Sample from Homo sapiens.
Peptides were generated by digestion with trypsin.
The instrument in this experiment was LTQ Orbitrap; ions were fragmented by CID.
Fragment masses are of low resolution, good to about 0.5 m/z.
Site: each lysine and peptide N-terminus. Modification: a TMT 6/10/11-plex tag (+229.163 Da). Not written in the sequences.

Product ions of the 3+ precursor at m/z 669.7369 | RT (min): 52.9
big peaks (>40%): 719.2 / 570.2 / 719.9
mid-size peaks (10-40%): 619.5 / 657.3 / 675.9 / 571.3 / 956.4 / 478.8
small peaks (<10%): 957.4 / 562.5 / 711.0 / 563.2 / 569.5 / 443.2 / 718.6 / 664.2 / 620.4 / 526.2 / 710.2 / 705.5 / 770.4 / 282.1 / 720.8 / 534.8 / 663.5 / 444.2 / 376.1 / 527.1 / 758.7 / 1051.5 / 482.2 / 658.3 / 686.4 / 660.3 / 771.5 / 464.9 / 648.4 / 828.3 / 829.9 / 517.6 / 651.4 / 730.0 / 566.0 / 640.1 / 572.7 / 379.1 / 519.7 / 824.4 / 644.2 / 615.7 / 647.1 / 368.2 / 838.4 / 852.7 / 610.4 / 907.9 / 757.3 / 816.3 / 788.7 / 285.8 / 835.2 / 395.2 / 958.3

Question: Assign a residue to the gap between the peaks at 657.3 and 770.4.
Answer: The step is 113.1; leucine or isoleucine (L/I) has residue mass 113.1 and matches it.

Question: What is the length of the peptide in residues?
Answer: The peptide is 18 residues long.

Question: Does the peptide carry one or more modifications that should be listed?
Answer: None.

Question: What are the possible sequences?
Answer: AATAAAAAGAPALLSPPK
Est. probability: 0.99

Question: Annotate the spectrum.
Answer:
  719.2 b15++
  570.2 y3
  619.5 b13++
  657.3 y4
  675.9 b14++
  571.3 y3 isotope
  956.4 b10
  478.8 b10++
  957.4 b10 isotope
  443.2 b9++
  770.4 y5
  376.1 y1
  1051.5 y8
  658.3 y4 isotope
  686.4 b6
  771.5 y5 isotope
  828.3 b8

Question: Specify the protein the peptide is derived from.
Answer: AT-rich interactive domain-containing protein 3B (ARID3B, Q8IVW6), residues 342 to 359.

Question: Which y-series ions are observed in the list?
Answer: y1, y3, y4, y5 and y8.

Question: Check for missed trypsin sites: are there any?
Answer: Missed sites: 0.